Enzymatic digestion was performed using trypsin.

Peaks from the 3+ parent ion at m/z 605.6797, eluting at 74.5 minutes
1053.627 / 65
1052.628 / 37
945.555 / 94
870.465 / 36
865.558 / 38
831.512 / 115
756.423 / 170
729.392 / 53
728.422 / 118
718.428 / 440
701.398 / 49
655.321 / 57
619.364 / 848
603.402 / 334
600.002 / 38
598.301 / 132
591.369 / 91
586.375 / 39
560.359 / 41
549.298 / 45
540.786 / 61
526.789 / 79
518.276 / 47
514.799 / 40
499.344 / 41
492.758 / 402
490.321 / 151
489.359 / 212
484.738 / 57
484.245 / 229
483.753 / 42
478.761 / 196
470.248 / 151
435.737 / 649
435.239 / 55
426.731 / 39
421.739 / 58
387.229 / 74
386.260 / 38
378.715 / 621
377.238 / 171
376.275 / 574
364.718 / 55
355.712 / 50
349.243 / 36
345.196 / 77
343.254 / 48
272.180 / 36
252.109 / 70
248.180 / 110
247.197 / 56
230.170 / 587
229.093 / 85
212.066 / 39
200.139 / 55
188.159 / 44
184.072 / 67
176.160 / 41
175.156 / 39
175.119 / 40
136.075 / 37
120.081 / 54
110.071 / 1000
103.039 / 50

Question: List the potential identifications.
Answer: [TMT6plex]-FLEHNNLDNLK[TMT6plex] - 0.99

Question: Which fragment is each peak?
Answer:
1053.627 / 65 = unassigned
1052.628 / 37 = unassigned
945.555 / 94 = y6
870.465 / 36 = b5
865.558 / 38 = unassigned
831.512 / 115 = y5
756.423 / 170 = b4
729.392 / 53 = unassigned
728.422 / 118 = unassigned
718.428 / 440 = y4
701.398 / 49 = y4-NH3
655.321 / 57 = b9-NH3++
619.364 / 848 = b3
603.402 / 334 = y3
600.002 / 38 = precursor-NH3+++
598.301 / 132 = b8-NH3++
591.369 / 91 = a3
586.375 / 39 = y3-NH3
560.359 / 41 = unassigned
549.298 / 45 = b7++
540.786 / 61 = b7-NH3++
526.789 / 79 = unassigned
518.276 / 47 = unassigned
514.799 / 40 = unassigned
499.344 / 41 = unassigned
492.758 / 402 = b6++
490.321 / 151 = b2
489.359 / 212 = y2
484.738 / 57 = unassigned
484.245 / 229 = b6-NH3++
483.753 / 42 = b6-H2O++
478.761 / 196 = unassigned
470.248 / 151 = unassigned
435.737 / 649 = b5++
435.239 / 55 = unassigned
426.731 / 39 = b5-H2O++
421.739 / 58 = unassigned
387.229 / 74 = unassigned
386.260 / 38 = unassigned
378.715 / 621 = b4++
377.238 / 171 = b1
376.275 / 574 = y1
364.718 / 55 = unassigned
355.712 / 50 = unassigned
349.243 / 36 = a1
345.196 / 77 = unassigned
343.254 / 48 = unassigned
272.180 / 36 = unassigned
252.109 / 70 = internal HN
248.180 / 110 = unassigned
247.197 / 56 = unassigned
230.170 / 587 = tag ion
229.093 / 85 = internal NN
212.066 / 39 = unassigned
200.139 / 55 = unassigned
188.159 / 44 = unassigned
184.072 / 67 = unassigned
176.160 / 41 = unassigned
175.156 / 39 = unassigned
175.119 / 40 = unassigned
136.075 / 37 = unassigned
120.081 / 54 = immonium F
110.071 / 1000 = immonium H
103.039 / 50 = unassigned

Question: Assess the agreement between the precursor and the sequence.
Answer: From the calculated m/z, 605.6770, an error of +4.4 ppm follows.

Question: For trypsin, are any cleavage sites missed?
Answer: The peptide contains none.